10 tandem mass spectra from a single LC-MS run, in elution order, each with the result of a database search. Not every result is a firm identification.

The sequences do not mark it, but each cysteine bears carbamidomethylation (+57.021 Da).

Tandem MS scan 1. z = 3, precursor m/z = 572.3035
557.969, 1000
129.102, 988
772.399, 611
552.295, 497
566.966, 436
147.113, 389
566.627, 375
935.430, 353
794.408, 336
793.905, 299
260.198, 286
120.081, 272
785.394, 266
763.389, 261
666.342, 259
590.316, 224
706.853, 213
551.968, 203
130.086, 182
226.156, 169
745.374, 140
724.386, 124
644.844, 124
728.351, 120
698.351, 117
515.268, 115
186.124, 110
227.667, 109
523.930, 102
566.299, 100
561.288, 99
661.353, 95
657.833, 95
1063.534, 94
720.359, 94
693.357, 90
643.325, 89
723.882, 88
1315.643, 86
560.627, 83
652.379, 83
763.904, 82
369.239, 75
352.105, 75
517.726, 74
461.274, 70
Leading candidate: KPSAPK[Carbamyl]KGDSSAEELK
How sure: 65%
Alternatives: K[Carbamyl]PSAPKKGDSSAEELK (15%)
Peak annotations (first sequence): 129.102 -> y1-H2O | 130.086 -> y1-NH3 | 147.113 -> y1 | 226.156 -> b2 | 260.198 -> y2 | 566.299 -> precursor-H2O+++ | 566.627 -> precursor-NH3+++ | 566.966 -> precursor-NH3+++ isotope | 590.316 -> b12-H2O++ | 652.379 -> b6 | 657.833 -> y12-NH3++ | 666.342 -> y12++ | 693.357 -> y13-NH3++ | 728.351 -> b14++ | 745.374 -> y14++ | 763.389 -> y7 | 785.394 -> y15-NH3++ | 793.905 -> y15++ | 794.408 -> y15++ isotope | 935.430 -> y9 | 1063.534 -> y10

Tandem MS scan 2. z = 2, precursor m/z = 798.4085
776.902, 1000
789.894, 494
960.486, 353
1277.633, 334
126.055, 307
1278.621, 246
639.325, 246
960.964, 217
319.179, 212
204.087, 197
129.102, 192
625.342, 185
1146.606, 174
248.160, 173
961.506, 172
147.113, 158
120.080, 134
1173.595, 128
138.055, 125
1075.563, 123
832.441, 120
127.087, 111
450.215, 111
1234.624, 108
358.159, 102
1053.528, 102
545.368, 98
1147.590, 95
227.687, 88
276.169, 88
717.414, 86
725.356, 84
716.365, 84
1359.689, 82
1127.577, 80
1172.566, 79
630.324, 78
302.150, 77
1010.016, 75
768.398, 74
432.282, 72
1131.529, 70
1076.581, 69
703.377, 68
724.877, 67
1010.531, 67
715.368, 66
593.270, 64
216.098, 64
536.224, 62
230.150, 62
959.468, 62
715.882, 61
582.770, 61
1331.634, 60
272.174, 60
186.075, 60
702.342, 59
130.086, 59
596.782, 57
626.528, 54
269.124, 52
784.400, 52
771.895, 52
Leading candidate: FK[Carbamyl]MADKDGDLIATK
How sure: 80%
Alternatives: [Carbamyl]-FKMADKDGDLIATK (10%)
Peak annotations (first sequence): 120.080 -> imm F | 129.102 -> y1-H2O | 130.086 -> y1-NH3 | 147.113 -> y1 | 230.150 -> y2-H2O | 248.160 -> y2 | 302.150 -> b2-NH3 | 319.179 -> b2 | 432.282 -> y4 | 450.215 -> b3 | 545.368 -> y5 | 582.770 -> b10++ | 630.324 -> y12-H2O++ | 717.414 -> y7 | 724.877 -> y13++ | 725.356 -> b13++ | 789.894 -> precursor-NH3++ | 832.441 -> y8 | 1075.563 -> y10 | 1146.606 -> y11 | 1277.633 -> b11 | 1331.634 -> b12-NH3

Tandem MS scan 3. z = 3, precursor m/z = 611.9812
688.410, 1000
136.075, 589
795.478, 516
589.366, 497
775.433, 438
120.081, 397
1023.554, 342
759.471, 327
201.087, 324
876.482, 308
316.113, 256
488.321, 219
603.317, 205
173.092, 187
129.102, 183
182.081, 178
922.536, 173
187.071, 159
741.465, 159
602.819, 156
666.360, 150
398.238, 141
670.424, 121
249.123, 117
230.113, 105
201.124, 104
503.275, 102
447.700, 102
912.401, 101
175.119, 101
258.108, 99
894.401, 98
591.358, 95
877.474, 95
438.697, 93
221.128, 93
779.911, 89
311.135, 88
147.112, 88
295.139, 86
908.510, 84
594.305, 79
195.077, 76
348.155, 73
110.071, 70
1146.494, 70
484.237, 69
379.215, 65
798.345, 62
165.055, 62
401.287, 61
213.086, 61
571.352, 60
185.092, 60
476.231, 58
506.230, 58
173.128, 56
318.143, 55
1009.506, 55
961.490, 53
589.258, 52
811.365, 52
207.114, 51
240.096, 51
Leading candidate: QEPSQGTTT[Dehydrated]YAVTSILR
How sure: 25%
Alternatives: QEPSQGTT[Dehydrated]TYAVTSILR (25%); QEPSQGT[Dehydrated]TTYAVTSILR (25%); QEPS[Dehydrated]QGTTTYAVTSILR (15%)
Peak annotations (first sequence): 136.075 -> imm Y | 175.119 -> y1 | 230.113 -> a2 | 240.096 -> b2-H2O | 258.108 -> b2 | 318.143 -> internal T[Dehydrated]YA | 348.155 -> internal TT[Dehydrated]Y | 401.287 -> y3 | 488.321 -> y4 | 571.352 -> y5-H2O | 589.366 -> y5 | 670.424 -> y6-H2O | 741.465 -> y7-H2O | 759.471 -> y7 | 779.911 -> y15-H2O++ | 811.365 -> b8-H2O | 894.401 -> b9-H2O | 912.401 -> b9 | 922.536 -> y8 | 1146.494 -> b11

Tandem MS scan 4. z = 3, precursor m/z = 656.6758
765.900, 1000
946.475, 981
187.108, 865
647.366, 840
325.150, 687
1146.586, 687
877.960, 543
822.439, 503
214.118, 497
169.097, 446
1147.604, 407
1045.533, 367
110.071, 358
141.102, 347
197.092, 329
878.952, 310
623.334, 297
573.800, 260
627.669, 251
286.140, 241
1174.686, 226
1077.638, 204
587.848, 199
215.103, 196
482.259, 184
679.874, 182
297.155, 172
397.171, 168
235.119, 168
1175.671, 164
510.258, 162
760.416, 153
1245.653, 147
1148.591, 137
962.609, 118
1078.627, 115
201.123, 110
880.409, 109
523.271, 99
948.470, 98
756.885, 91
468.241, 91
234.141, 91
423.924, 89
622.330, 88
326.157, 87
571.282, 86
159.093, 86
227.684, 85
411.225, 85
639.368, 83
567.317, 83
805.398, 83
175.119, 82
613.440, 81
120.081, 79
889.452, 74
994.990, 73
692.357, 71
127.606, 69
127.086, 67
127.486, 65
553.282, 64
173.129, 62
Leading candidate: D[Dehydrated]VQIGDIVTVGECRPLSK
How sure: 85%
Peak annotations: 169.097 -> a2 | 173.129 -> internal VT-CO | 197.092 -> b2 | 201.123 -> internal VT | 234.141 -> y2 | 286.140 -> internal IGD | 297.155 -> a3 | 325.150 -> b3 | 523.271 -> y9++ | 573.800 -> y10++ | 623.334 -> y11++ | 679.874 -> y12++ | 756.885 -> y14-H2O++ | 760.416 -> y6 | 765.900 -> y14++ | 805.398 -> b8-NH3 | 822.439 -> b8 | 877.960 -> y16-NH3++ | 889.452 -> y7 | 946.475 -> y8 | 1045.533 -> y9 | 1146.586 -> y10 | 1245.653 -> y11

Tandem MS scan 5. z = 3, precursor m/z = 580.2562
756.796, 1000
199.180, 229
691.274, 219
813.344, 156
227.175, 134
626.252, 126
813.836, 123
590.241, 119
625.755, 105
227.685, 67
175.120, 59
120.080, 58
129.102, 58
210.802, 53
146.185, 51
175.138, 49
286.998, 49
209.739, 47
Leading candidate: LLMMAGIDDCYTSAR, carrying a sodium ion in place of a proton (+21.982 Da) at an undetermined site
How sure: 40%
Peak annotations: 175.120 -> y1 | 199.180 -> a2 | 227.175 -> b2 | 590.241 -> y10++ | 625.755 -> y11++ | 626.252 -> y11++ isotope | 691.274 -> y12++ | 756.796 -> y13++ | 813.344 -> y14++

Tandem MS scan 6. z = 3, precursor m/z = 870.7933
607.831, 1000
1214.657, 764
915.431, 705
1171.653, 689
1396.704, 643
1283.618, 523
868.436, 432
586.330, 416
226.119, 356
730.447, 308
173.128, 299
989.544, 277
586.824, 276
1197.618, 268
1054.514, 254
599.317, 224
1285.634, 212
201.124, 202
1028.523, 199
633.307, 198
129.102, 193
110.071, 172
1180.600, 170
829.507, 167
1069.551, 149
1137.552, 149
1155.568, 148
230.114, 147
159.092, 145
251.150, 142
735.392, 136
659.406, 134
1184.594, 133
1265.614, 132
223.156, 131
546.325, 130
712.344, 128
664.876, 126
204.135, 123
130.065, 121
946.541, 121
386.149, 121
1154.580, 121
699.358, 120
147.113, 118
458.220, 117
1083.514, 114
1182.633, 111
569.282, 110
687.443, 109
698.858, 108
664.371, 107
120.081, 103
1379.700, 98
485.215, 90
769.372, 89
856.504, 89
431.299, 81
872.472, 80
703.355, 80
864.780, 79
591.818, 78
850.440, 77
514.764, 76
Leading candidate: SITCIHGVWTQLPQCVAIDK[Carbamyl]LK
How sure: 90%
Peak annotations: 110.071 -> imm H | 129.102 -> y1-H2O | 147.113 -> y1 | 159.092 -> imm W | 173.128 -> a2 | 201.124 -> b2 | 223.156 -> internal IH-CO | 226.119 -> internal PQ | 230.114 -> internal TQ | 251.150 -> internal IH | 386.149 -> internal PQC | 431.299 -> y3 | 485.215 -> internal PQCV | 546.325 -> y4 | 569.282 -> b10-H2O++ | 599.317 -> y10-NH3++ | 607.831 -> y10++ | 633.307 -> b11-H2O++ | 659.406 -> y5 | 664.371 -> y11++ | 664.876 -> y11++ isotope | 698.858 -> b12++ | 699.358 -> b12++ isotope | 712.344 -> b6 | 730.447 -> y6 | 769.372 -> b7 | 829.507 -> y7 | 864.780 -> precursor-H2O+++ | 868.436 -> b8 | 989.544 -> y8 | 1054.514 -> b9 | 1137.552 -> b10-H2O | 1155.568 -> b10 | 1197.618 -> y10-NH3 | 1214.657 -> y10 | 1265.614 -> b11-H2O | 1283.618 -> b11 | 1396.704 -> b12

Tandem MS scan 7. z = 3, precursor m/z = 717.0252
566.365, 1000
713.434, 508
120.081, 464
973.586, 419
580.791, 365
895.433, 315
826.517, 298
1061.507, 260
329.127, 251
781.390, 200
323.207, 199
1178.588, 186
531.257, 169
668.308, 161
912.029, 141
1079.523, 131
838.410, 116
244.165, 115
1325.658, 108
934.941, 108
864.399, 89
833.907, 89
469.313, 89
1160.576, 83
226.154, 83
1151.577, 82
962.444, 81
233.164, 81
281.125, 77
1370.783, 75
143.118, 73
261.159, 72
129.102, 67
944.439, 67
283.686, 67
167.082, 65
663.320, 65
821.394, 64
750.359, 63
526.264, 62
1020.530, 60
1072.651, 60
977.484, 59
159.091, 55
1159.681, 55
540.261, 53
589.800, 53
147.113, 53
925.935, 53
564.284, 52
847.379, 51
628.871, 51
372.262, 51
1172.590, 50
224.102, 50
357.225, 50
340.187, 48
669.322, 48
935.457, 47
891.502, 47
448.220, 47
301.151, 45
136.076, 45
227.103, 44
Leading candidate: EAVEKEFEPLLNWMK[Carbamyl]DK
How sure: 40%
Peak annotations: 120.081 -> imm F | 129.102 -> y1-H2O | 147.113 -> y1 | 159.091 -> imm W | 540.261 -> b5-NH3 | 564.284 -> y4 | 750.359 -> y5 | 847.379 -> y6-NH3 | 864.399 -> y6 | 935.457 -> b15-H2O++ | 944.439 -> b8-H2O | 962.444 -> b8 | 977.484 -> y7 | 1172.590 -> b10

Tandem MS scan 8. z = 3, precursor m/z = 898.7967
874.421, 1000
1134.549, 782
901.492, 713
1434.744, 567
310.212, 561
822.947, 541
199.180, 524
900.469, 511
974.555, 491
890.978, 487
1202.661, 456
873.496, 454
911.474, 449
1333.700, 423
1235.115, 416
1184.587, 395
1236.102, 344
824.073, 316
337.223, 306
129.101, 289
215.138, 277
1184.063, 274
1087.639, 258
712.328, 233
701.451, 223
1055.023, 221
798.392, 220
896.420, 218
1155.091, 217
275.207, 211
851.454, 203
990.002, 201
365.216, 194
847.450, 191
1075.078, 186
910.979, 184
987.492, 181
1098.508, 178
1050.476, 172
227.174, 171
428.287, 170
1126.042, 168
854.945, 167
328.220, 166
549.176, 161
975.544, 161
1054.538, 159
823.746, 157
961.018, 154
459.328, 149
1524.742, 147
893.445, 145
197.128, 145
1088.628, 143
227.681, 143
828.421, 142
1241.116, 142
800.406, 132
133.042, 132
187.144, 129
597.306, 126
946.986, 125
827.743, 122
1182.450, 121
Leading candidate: no peptide assigned

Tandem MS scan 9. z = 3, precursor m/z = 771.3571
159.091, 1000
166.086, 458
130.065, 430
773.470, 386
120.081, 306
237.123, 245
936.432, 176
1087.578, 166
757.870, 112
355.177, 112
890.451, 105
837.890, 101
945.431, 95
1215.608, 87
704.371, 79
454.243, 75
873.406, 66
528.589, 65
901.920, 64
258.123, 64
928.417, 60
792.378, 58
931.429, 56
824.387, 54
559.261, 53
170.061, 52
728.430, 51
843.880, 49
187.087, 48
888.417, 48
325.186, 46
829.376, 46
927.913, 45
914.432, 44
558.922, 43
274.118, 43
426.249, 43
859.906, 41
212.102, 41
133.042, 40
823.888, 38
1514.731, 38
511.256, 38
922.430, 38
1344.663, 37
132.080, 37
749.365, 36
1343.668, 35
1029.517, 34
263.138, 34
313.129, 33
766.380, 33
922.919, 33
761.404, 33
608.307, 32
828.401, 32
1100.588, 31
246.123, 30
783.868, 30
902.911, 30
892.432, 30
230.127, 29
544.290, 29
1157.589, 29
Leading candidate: WPNLIHEPLDQGNCAGSWAF
How sure: 99%
Peak annotations: 120.081 -> imm F | 133.042 -> imm C(cam) | 159.091 -> imm W | 166.086 -> y1 | 212.102 -> internal PN | 230.127 -> internal WA-CO | 237.123 -> y2 | 246.123 -> internal SW-CO | 258.123 -> internal WA | 274.118 -> internal SW | 325.186 -> internal PNL | 608.307 -> b10++ | 704.371 -> internal PNLIHE | 749.365 -> b13-NH3++ | 757.870 -> b13++ | 761.404 -> b6 | 829.376 -> b14-NH3++ | 837.890 -> b14++ | 873.406 -> b15++ | 890.451 -> b7 | 901.920 -> b16++ | 936.432 -> b17-H2O++ | 945.431 -> b17++ | 1100.588 -> b9 | 1215.608 -> b10 | 1343.668 -> b11 | 1344.663 -> b11 isotope | 1514.731 -> b13

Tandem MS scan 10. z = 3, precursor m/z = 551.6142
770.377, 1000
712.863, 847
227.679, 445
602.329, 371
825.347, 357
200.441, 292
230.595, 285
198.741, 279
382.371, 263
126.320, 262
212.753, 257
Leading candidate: IDMNLTDLLGELQR and a sodium ion in place of a proton (+21.982 Da), position not fixed by the fragments
How sure: 40%
Peak annotations: 602.329 -> y5 | 712.863 -> y12++ | 770.377 -> y13++ | 825.347 -> b7

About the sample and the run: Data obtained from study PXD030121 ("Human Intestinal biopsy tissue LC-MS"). Derived from Homo sapiens. Sample details: material: colon biopsy tissue; clinical group: severe ulcerative colitis; treatment: none (no infliximab history). For digestion, trypsin was used. Instrument = Orbitrap Exploris 480; fragmentation = HCD.